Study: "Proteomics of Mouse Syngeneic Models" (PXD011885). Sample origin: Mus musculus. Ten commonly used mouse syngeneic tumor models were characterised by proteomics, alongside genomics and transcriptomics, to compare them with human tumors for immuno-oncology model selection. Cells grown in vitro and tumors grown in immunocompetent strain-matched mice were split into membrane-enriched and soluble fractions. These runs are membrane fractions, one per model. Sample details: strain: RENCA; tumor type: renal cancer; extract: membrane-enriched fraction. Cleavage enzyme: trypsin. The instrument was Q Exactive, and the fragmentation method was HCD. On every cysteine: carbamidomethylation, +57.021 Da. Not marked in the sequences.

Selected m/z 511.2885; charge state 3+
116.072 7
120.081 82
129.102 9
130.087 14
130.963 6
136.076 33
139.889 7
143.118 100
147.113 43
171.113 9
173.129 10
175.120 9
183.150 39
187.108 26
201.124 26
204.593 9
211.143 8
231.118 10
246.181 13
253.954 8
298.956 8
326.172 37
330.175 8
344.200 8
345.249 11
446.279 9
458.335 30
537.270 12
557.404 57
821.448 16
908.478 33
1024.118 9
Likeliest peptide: GIPLDSSSSMVIVVK
Posterior probability: 90%
Elemental formula: C67H118N16O22S; Theoretical neutral mass: 1530.8327 Da; Explained intensity: 56%; Bonds covered: 6 of 14; Neutral mass: 1530.844 Da
Interpreted peaks:
143.12,a2+
557.40,y5+
147.11,y1+
183.15,int(IP-CO)
326.17,int(PLD)
458.34,y4+
130.09,y1-NH3+
246.18,y2+
345.25,y3+
173.13,y3++
231.12,int(MV)
129.10,y1-H2O+
171.11,b2+
344.20,int(MVI)
211.14,int(IP)